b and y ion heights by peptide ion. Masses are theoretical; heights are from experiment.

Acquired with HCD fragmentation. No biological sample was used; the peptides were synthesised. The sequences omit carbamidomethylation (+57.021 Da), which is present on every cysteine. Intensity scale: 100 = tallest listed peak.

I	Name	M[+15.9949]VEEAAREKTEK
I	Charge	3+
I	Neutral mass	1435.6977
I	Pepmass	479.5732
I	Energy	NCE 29
"mz","INTENSITY %","label"
"147.113","8","y1"
"247.111","9","b2"
"276.155","1","y2"
"376.154","2","b3"
"377.203","2","y3"
"431.243","3","y7++"
"466.762","9","y8++"
"531.283","21","y9++"
"595.804","100","y10++"
"645.338","29","y11++"
$$$$

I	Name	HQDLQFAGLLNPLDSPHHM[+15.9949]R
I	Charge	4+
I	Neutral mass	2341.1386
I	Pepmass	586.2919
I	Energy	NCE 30
"mz","INTENSITY %","label"
"175.119","5","y1"
"247.622","3","b4++"
"266.125","8","b2"
"298.640","1","y4++"
"311.651","13","b5++"
"322.154","7","y2"
"369.178","10","y9+++"
"381.152","13","b3"
"385.185","17","b6++"
"390.682","6","y6++"
"420.704","13","b7++"
"448.196","5","y7++"
"449.214","9","b8++"
"459.213","7","y3"
"494.236","28","b4"
"504.738","6","y8++"
"505.756","3","b9++"
"553.264","100","y9++"
"596.272","3","y4"
"610.285","62","y10++"
"622.294","98","b5"
"666.828","37","y11++"
"693.325","12","y5"
"723.370","9","y12++"
"751.880","62","y13++"
"769.363","42","b6"
"780.357","20","y6"
"787.399","16","y14++"
"840.400","8","b7"
"860.933","10","y15++"
"895.384","15","y7"
"897.421","54","b8"
"1008.468","3","y8"
"1010.505","23","b9"
"1105.521","17","y9"
"1123.589","1","b10"
"1219.564","3","y10"
$$$$

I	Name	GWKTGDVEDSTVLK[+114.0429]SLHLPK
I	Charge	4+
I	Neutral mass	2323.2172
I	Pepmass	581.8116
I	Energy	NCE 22
"mz","INTENSITY %","label"
"244.108","18","b2"
"244.166","3","y2"
"323.153","5","b6++"
"372.203","3","b3"
"372.687","8","b7++"
"437.209","21","b8++"
"446.270","4","y11+++"
"468.785","5","y7++"
"484.612","9","y12+++"
"494.722","10","b9++"
"525.327","14","y8++"
"527.626","5","y13+++"
"574.861","22","y9++"
"625.385","21","y10++"
"645.299","27","b6"
"651.681","5","y17+++"
"668.901","34","y11++"
"694.379","38","y18+++"
"726.414","100","y12++"
"744.367","23","b7"
"790.936","47","y13++"
"873.410","8","b8"
$$$$

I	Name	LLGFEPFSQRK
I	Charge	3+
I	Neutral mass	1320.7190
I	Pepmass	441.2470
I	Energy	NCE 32
"mz","INTENSITY %","label"
"147.113","1","y1"
"227.175","8","b2"
"284.197","1","b3"
"303.214","2","y2"
"333.190","2","y5++"
"381.716","53","y6++"
"431.265","4","b4"
"446.238","4","y7++"
"518.305","22","y4"
"519.772","2","y8++"
"548.283","20","y9++"
"604.825","7","y10++"
"665.373","16","y5"
"762.426","100","y6"
"891.468","12","y7"
"1038.537","1","y8"
"1095.558","2","y9"
$$$$

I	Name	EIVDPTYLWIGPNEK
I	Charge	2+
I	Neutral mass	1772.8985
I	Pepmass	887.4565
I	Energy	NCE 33
"mz","INTENSITY %","label"
"147.113","2","y1"
"243.134","52","b2"
"276.155","3","y2"
"342.202","4","b3"
"390.198","2","y3"
"457.229","6","b4"
"487.251","24","y4"
"544.273","100","y5"
"657.357","41","y6"
"659.346","12","y11++"
"818.393","2","b7"
"843.436","46","y7"
"956.520","28","y8"
"1117.556","1","b9"
"1119.583","18","y9"
"1220.631","9","y10"
"1317.684","50","y11"
"1432.711","18","y12"
"1531.779","9","y13"
$$$$

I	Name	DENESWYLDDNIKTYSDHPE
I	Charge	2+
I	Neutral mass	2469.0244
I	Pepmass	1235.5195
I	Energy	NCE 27
"mz","INTENSITY %","label"
"245.113","62","y2"
"359.120","16","b3"
"382.172","28","y3"
"488.162","21","b4"
"575.194","19","b5"
"584.231","25","y5"
"747.294","30","y6"
"761.274","13","b6"
"848.342","34","y7"
"855.386","16","y14++"
"924.337","20","b7"
"948.426","22","y15++"
"976.437","42","y8"
"991.942","37","y16++"
"1056.463","19","y17++"
"1113.485","100","y18++"
"1203.564","30","y10"
"1318.591","20","y11"
"1433.618","36","y12"
"1546.702","28","y13"
"1709.765","29","y14"
$$$$

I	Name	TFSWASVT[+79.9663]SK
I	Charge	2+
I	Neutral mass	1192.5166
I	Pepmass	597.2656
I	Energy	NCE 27
"mz","INTENSITY %","label"
"147.113","32","y1"
"234.145","5","y2"
"249.123","56","b2"
"336.155","13","b3"
"415.159","5","y3"
"429.691","3","y7++"
"473.208","4","y8++"
"514.227","3","y4"
"546.742","3","y9++"
"601.259","23","y5"
"672.296","36","y6"
"858.376","23","y7"
"945.408","100","y8"
$$$$

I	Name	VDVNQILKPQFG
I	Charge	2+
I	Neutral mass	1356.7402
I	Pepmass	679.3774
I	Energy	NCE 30
"mz","INTENSITY %","label"
"215.103","36","b2"
"223.108","22","y2"
"314.171","21","b3"
"428.214","9","b4"
"448.219","100","y4"
"556.273","19","b5"
"576.314","55","y5"
"669.357","21","b6"
"689.398","69","y6"
"802.482","40","y7"
"930.541","10","y8"
"1044.584","13","y9"
$$$$